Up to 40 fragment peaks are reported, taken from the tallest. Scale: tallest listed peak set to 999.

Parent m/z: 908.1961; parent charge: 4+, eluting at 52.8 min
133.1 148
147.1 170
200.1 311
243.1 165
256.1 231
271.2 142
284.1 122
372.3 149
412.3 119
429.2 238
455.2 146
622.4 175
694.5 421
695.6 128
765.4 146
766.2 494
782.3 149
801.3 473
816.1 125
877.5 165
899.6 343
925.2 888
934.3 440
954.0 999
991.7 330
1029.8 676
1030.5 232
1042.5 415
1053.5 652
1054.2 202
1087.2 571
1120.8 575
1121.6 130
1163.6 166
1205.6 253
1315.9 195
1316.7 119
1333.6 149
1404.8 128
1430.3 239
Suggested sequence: AAGATTANITQAIEQMRGGESVNDQGAEDQRQALK (fairly high, 90%)
Modified residues: none | Formula: C146H245N49O57S | Precursor error: +1.5 ppm | Backbone bonds with an ion: 10 of 34 | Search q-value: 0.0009 | Order taken from the database: T6-N8, T10-Q11, A12-I13, E14-D24, Q25-L34
Interpreted peaks:
147.1 → y1 +K
622.4 → y11²⁺
816.1 → y22³⁺
1315.9 → y24²⁺ +AI
877.5 → y24³⁺
1430.3 → y26²⁺ +TQ
954.0 → y26³⁺
991.7 → y27³⁺ +I
1087.2 → y30³⁺ +TAN
1120.8 → y31³⁺ +T
1163.6 → y33³⁺ +GA
200.1 → b3 +AAG
271.2 → b4 +A
372.3 → b5 +T
455.2 → b6-H2O
243.1 → y2-NH3 or a4
1029.8 → y19²⁺ or y28³⁺
1053.5 → y29³⁺ or b12-H2O

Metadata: Peptides were generated by digestion with trypsin. These are HCD spectra acquired on Orbitrap Fusion. Fragment masses are of low resolution, good to about 0.5 m/z.